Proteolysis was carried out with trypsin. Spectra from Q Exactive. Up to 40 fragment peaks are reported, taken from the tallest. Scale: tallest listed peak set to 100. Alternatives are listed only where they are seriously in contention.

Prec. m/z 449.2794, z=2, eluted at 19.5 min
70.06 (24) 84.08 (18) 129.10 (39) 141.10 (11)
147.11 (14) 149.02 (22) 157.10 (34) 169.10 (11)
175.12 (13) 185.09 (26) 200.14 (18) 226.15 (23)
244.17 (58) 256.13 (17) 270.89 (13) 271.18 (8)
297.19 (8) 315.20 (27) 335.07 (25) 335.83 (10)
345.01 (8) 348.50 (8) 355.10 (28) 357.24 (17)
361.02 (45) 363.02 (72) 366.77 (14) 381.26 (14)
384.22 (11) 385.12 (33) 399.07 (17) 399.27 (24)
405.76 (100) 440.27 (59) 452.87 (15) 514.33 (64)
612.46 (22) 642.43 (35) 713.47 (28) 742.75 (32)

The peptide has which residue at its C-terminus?
K (lysine).

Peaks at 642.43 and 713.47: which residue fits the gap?
The interval measures 71.04 and matches alanine (A), residue mass 71.04.

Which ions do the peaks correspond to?
147.11 y1
244.17 y2
315.20 y3
514.33 y5
642.43 y6
713.47 y7
357.24 y7^2
405.76 y8^2
185.09 b2
256.13 b3
384.22 b4
129.10 y1-H2O
226.15 y2-H2O
297.19 y3-H2O
157.10 a2
440.27 precursor-H2O^2
141.10 int(PA-CO)
169.10 int(PA)
200.14 int(AK)
271.18 int(AKA)
399.27 int(AKAK)
70.06 immonium P
84.08 immonium K-NH3

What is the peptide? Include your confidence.
SPAKAKAPK
Estimated confidence: high, 99%

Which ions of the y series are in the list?
y1, y2, y3, y5, y6, y7 and y8.

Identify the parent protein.
Histone H1.3 (H1-3, P43277), residues 189 to 197.